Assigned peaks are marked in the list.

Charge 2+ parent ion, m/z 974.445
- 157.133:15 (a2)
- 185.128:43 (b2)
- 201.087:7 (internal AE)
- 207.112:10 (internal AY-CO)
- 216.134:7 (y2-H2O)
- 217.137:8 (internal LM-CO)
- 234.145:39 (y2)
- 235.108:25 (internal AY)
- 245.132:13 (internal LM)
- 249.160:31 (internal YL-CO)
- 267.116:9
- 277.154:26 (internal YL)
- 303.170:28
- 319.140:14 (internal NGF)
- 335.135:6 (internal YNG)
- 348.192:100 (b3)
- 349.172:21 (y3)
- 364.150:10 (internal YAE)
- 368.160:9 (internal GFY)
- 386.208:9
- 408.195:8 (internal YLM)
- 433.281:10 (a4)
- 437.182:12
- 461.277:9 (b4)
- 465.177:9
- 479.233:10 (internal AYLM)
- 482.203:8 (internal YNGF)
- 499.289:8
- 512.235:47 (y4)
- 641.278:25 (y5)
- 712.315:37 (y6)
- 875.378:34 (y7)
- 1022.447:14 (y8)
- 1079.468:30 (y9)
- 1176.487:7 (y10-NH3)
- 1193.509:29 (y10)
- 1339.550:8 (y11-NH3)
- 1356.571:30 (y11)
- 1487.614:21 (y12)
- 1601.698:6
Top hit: IAYLMYNGFYAEYDSK [near certain]
PTMs: none
Matched intensity: 90%
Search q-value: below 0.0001
Protein match: Peptidase S41, subfamily S41A unassigned peptidases (Fjoh_0093, A5FNT1)
Residues: 228-243
Protein's organism: Flavobacterium johnsoniae
Stretches of unproven order: I1-A2, S15-K16

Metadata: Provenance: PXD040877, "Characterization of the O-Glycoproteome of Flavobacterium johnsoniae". The sample analysed here came from Flavobacterium johnsoniae UW101. The sample: strain: UW101; extract: SDS-PAGE gel bands, trypsin digest. Protein cleavage by trypsin. The mass spectrometer used for acquisition was Orbitrap Fusion Lumos.